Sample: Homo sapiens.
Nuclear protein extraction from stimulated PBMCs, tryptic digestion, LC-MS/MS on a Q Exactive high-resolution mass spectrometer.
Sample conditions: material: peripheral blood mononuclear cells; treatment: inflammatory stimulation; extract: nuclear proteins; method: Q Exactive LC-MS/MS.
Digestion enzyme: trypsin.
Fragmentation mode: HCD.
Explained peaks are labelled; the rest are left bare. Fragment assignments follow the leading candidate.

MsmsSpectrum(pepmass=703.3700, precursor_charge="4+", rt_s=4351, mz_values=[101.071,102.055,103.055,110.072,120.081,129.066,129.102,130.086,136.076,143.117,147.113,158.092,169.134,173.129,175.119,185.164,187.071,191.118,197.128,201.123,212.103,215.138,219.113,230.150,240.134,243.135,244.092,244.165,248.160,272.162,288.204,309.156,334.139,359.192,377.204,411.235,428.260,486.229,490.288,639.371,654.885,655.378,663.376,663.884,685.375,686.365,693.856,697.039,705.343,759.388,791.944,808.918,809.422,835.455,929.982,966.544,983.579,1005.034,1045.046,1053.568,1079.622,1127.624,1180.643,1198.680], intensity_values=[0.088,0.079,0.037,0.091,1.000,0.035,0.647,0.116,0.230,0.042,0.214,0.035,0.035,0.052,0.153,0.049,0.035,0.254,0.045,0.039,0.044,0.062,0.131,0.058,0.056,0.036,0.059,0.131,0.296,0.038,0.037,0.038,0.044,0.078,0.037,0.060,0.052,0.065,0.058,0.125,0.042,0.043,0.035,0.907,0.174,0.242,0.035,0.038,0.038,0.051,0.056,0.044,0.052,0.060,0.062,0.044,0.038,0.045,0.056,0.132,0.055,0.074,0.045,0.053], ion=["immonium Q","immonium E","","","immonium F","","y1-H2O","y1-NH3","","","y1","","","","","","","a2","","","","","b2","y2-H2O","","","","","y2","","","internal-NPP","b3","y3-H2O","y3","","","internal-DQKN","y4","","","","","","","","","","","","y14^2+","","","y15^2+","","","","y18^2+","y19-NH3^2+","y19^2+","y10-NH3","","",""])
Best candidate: FADQKNPPNQSSNERPPSLLVIETK picked at isotope +1
Est. probability: 90%
Chemical formula: C122H197N35O41
Calculated monoisotopic mass: 2808.4406 Da
Explained intensity: 50%
Cleavages seen: 10 of 24
Protein: U2 snRNP-associated SURP motif-containing protein (U2SURP, O15042)
Location: 164-188
Measured neutral mass: 2809.451 Da (M+1 peak)
Residues the ladder does not order: F1-A2, Q4-N6, P8-Q10, S12-V21